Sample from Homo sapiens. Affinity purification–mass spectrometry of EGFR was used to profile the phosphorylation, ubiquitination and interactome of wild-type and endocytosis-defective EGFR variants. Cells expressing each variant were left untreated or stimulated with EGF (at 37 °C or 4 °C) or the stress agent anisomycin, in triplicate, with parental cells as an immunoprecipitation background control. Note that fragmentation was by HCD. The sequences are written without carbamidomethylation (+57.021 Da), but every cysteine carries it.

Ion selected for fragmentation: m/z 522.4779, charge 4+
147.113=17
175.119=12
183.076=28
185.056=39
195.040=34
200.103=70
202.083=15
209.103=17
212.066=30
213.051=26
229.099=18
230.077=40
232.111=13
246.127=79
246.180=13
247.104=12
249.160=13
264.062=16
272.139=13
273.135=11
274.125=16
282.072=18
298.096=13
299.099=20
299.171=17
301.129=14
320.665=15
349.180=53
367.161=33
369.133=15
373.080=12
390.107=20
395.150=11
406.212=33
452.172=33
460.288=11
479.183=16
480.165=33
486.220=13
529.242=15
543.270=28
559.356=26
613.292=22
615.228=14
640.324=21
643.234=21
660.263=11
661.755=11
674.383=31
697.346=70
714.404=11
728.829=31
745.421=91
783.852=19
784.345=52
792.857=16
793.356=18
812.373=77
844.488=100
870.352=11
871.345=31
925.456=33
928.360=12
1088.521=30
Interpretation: DNCIQCAHYIDGPHCVK
Reliability: 99%
Elemental formula: C86H131N27O28S3; Mass error: +0.3 ppm; Intensity explained: 49%; Protein: Epidermal growth factor receptor (EGFR, P00533); Residues: 577-593; Taxon: Homo sapiens; Neutral mass: 2085.882 Da; Stretches of unproven order: D1-N2, C6-A7
Explained peaks: 147.113 -> y1, 202.083 -> a2, 209.103 -> internal AH, 212.066 -> b2-H2O, 213.051 -> b2-NH3, 230.077 -> b2, 246.180 -> y2, 272.139 -> y4++, 273.135 -> internal HY-CO, 298.096 -> internal HC, 301.129 -> internal HY, 320.665 -> y5++, 349.180 -> y6++, 369.133 -> internal CAH, 373.080 -> b3-NH3, 390.107 -> b3, 395.150 -> internal PHC, 406.212 -> y3, 452.172 -> internal GPHC, 486.220 -> y12+++, 529.242 -> internal HYID, 543.270 -> y4, 613.292 -> y10++, 640.324 -> y5, 697.346 -> y6, 728.829 -> y12++, 783.852 -> y13-H2O++, 784.345 -> y13-NH3++, 792.857 -> y13++, 793.356 -> y13++ 13C, 812.373 -> y7, 925.456 -> y8, 1088.521 -> y9